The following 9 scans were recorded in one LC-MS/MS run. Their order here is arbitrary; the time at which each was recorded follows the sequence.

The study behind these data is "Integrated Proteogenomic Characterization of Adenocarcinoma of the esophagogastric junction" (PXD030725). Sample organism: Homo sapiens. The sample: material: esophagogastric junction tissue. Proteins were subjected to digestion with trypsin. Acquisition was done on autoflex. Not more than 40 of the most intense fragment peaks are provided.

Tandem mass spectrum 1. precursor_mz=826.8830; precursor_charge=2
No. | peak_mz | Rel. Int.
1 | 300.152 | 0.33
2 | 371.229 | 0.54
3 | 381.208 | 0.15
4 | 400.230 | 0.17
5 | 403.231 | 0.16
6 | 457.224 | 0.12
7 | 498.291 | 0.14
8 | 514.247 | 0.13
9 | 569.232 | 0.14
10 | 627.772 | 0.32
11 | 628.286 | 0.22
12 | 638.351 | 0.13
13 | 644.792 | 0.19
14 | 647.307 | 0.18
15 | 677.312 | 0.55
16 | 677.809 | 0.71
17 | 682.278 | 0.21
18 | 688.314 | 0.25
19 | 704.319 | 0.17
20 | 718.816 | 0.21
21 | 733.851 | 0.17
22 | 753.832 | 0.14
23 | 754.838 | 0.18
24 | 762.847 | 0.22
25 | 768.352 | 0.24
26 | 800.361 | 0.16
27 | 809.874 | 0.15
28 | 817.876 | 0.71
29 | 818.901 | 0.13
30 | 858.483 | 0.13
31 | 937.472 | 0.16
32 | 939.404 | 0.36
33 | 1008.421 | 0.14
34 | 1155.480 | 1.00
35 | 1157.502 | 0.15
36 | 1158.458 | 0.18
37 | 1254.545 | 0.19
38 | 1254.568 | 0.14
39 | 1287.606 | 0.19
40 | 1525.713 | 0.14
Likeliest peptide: EGIVVESNHDSHMAK (near certain)
Peak assignments:
300.152	b3
381.208	b4-H2O
498.291	b5
569.232	y10-H2O^2
627.772	y11^2
677.312	y12^2
677.809	y12^2 M+1
688.314	y6
733.851	y13^2
753.832	b14^2
817.876	precursor-H2O^2
939.404	y8
1008.421	y9-H2O
1155.480	y10
1254.545	y11
Elution time: 11.2 minutes

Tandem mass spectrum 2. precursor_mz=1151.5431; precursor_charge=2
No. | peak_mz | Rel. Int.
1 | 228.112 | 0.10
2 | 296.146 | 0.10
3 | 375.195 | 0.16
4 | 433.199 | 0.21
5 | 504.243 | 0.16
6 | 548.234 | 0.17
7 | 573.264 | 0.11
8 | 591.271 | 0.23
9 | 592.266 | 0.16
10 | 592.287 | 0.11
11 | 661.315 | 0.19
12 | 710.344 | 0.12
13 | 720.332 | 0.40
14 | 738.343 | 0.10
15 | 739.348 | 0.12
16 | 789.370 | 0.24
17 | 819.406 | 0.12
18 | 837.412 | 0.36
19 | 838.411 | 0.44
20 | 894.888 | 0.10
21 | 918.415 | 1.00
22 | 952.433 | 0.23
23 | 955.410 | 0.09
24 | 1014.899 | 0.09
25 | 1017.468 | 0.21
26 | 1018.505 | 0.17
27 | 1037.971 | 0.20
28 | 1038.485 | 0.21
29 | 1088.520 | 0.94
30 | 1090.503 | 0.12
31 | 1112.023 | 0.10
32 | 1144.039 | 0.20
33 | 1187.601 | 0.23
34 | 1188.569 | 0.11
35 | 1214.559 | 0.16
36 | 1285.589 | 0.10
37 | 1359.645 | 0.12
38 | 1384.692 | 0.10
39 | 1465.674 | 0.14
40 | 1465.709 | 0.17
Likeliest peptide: NIFESFVDYVAVEQLDGDNK (near certain)
Peak assignments:
433.199	y4
504.243	b4
548.234	y5
573.264	b5-H2O
591.271	b5
661.315	y6
710.344	a6
720.332	b6-H2O
738.343	b6
789.370	y7
819.406	b7-H2O
837.412	b7
918.415	y8
952.433	b8
1017.468	y9
1037.971	y18^2
1088.520	y10
1187.601	y11
1214.559	b10
1285.589	b11
1384.692	b12
1465.674	y13
Elution time: 85.4 minutes

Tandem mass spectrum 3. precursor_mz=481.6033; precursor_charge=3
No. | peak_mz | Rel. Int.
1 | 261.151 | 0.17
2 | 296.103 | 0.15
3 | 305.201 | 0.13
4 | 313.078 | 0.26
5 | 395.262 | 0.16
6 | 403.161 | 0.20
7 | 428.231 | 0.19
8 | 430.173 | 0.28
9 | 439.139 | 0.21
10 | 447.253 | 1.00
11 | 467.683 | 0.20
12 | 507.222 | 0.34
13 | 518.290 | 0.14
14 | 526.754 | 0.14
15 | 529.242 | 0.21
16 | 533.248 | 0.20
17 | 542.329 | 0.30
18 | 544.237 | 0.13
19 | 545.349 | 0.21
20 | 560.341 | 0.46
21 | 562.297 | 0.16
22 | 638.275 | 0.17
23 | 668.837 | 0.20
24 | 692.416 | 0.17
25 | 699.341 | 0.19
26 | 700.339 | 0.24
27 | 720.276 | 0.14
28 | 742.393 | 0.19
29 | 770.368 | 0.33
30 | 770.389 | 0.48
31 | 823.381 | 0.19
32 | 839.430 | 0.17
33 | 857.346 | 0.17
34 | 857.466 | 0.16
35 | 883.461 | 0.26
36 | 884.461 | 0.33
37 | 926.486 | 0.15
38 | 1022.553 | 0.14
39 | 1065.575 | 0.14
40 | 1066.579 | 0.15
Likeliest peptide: YEHVLGALLSVGGK (near certain)
Peak assignments:
261.151	y3
430.173	b3
447.253	y5
529.242	b4
542.329	y6-H2O
560.341	y6
699.341	b6
770.389	b7
883.461	b8
1065.575	b10-H2O
1066.579	b10-H2O M+1
Elution time: 54.9 minutes

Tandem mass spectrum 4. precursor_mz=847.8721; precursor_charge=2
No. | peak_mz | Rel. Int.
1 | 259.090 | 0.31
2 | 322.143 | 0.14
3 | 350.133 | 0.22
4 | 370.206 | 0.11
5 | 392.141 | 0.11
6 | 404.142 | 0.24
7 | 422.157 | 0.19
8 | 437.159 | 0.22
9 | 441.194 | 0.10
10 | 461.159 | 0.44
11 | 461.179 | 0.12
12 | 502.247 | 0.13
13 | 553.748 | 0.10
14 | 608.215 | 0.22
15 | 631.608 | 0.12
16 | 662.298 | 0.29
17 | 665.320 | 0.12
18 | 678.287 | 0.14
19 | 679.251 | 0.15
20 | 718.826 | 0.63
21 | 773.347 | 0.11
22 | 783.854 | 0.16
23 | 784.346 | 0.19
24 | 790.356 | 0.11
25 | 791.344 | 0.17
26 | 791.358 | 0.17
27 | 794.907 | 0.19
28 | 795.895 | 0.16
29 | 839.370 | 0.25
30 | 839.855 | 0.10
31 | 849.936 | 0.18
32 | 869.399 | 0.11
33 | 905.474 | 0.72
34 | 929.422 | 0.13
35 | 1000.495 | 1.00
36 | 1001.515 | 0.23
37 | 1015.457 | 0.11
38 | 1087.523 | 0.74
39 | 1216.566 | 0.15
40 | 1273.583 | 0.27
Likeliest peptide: EEYGESPLQDAEEAK (near certain)
Peak assignments:
259.090	b2
350.133	int. EYG
404.142	b3-H2O
422.157	b3
461.159	b4-H2O
608.215	b5
662.298	y6
718.826	y13^2
790.356	y7
839.370	precursor-NH3^2
1000.495	y9
1087.523	y10
1216.566	y11
1273.583	y12
Elution time: 32.9 minutes

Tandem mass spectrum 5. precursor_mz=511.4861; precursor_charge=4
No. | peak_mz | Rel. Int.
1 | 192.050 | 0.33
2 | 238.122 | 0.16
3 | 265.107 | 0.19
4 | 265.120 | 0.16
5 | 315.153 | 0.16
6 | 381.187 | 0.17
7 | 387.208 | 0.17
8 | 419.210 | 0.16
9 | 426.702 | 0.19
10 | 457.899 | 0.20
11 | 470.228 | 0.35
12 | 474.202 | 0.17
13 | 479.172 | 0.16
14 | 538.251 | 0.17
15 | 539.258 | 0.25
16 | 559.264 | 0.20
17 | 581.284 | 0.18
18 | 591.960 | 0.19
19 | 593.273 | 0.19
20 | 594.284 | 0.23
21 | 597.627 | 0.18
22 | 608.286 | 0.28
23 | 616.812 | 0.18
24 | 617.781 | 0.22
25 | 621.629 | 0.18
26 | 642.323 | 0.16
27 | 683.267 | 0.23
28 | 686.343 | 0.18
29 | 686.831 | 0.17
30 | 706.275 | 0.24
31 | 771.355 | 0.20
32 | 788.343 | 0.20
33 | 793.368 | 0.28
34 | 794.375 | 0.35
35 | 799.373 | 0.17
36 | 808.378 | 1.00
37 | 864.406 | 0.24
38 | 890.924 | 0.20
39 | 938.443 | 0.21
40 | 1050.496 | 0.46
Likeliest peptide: YTYDEAIHSVAWHHEGK (near certain)
Peak assignments:
265.120	b2
457.899	y12^3
470.228	y4
479.172	int. YDEA
539.258	y14^3
594.284	y10^2
686.343	y12^2
793.368	y6
799.373	y14-H2O^2
808.378	y14^2
864.406	y7
1050.496	y9
Elution time: 32.2 minutes

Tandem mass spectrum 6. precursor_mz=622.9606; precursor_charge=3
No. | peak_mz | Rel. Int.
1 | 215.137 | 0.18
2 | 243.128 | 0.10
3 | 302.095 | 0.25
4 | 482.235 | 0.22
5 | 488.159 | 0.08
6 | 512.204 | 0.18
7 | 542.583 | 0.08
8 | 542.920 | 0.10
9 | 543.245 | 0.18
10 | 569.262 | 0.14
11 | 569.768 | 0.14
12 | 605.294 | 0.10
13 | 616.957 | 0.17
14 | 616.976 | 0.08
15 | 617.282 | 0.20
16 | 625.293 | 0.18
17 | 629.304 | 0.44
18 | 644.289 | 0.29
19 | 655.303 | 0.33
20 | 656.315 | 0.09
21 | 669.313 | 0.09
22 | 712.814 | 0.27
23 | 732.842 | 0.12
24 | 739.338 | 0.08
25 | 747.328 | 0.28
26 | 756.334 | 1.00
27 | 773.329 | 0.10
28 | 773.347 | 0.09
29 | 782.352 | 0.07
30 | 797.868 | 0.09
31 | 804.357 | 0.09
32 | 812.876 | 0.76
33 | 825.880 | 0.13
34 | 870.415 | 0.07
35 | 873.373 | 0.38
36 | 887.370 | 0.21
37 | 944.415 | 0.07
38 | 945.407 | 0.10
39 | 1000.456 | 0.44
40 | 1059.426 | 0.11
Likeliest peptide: ELLSDTAHLNETHC(+57.02)AR (near certain)
Peak assignments:
215.137	a2
243.128	b2
543.245	y4
569.262	y9^2
569.768	y9^2 M+1
616.957	precursor-H2O^3
617.282	precursor-NH3^3
644.289	y5
655.303	y11^2
712.814	y12^2
747.328	y13-H2O^2
756.334	y13^2
773.329	y6
804.357	y14-NH3^2
812.876	y14^2
887.370	y7
1000.456	y8
Likely co-fragmented peptide: ADDADEFGYSR, 2+, precursor 623.25. Ions: b3 302.095, y4 482.235, b5 488.159, y5 629.304, y7 873.373, y9 1059.426
Elution time: 22.4 minutes

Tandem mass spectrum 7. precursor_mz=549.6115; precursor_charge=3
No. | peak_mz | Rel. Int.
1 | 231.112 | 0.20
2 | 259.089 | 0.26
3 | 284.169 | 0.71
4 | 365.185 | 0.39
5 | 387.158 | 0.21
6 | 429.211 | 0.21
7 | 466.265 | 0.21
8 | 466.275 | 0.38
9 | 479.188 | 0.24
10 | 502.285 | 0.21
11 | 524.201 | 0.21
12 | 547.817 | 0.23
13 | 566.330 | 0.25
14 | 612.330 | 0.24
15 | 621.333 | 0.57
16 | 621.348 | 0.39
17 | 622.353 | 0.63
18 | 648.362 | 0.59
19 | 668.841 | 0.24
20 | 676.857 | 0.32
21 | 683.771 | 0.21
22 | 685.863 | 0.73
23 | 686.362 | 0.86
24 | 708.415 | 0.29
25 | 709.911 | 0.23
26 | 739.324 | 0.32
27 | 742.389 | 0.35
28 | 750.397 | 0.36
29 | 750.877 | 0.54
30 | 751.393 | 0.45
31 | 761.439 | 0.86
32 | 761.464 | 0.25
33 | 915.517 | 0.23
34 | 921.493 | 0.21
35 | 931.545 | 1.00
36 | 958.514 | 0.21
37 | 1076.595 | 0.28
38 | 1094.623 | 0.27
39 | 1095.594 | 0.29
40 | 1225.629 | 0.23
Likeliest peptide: FEEFYGLLQHVHK (near certain)
Peak assignments:
284.169	y2
466.275	y8^2
547.817	y9^2
621.348	y10^2
648.362	y5
676.857	y11-H2O^2
685.863	y11^2
686.362	y11^2 M+1
750.397	y12^2
750.877	b12^2
761.439	y6
931.545	y8
1094.623	y9
Elution time: 53.5 minutes

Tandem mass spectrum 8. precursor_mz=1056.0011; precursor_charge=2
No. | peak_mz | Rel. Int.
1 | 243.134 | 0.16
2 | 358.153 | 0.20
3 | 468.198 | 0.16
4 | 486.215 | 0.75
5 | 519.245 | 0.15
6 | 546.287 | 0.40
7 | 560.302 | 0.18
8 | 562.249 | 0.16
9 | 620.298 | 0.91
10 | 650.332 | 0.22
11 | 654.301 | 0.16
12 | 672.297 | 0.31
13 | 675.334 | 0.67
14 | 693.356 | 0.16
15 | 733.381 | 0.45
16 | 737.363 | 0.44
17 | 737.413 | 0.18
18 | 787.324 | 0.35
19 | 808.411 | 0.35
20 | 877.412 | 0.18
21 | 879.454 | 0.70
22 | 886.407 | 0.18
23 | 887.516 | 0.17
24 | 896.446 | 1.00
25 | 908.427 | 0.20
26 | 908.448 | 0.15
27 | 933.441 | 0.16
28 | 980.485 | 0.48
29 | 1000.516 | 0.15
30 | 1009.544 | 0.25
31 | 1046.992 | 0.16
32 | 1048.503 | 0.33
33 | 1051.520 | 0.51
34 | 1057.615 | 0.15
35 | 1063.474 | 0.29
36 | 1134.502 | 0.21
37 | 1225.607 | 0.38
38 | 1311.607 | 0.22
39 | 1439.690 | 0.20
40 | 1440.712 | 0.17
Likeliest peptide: EEVQWDVDTIYLTQDTR (near certain)
Peak assignments:
486.215	b4
519.245	y4
620.298	y5
654.301	b5-H2O
672.297	b5
733.381	y6
787.324	b6
877.412	y14^2
886.407	b7
896.446	y7
1009.544	y8
1046.992	precursor-H2O^2
1225.607	y10
1439.690	y12
Elution time: 67.9 minutes

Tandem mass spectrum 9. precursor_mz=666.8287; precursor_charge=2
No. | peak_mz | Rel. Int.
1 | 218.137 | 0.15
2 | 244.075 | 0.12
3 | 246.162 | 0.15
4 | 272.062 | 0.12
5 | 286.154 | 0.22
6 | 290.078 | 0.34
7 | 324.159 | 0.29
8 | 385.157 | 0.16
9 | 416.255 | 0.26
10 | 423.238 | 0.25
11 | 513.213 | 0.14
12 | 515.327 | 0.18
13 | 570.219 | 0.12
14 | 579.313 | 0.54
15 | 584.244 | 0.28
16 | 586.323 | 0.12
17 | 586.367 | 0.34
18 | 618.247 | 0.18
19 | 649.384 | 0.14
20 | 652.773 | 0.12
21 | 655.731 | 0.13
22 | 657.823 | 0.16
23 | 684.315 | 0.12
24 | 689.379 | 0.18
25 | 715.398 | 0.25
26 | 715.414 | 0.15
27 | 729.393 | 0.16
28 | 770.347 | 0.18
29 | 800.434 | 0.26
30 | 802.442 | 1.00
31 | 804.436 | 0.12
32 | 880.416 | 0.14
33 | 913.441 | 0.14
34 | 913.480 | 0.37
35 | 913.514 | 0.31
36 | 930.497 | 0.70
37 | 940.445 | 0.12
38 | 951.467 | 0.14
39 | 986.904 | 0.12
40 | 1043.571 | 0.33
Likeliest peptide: EC(+57.02)LQSEAVLQR (near certain)
Peak assignments:
286.154	y2-NH3
290.078	b2
385.157	b3-H2O
416.255	y3
513.213	b4-H2O
515.327	y4
586.367	y5
618.247	b5
657.823	precursor-H2O^2
715.414	y6
802.442	y7
913.480	y8-NH3
930.497	y8
1043.571	y9
Elution time: 27.7 minutes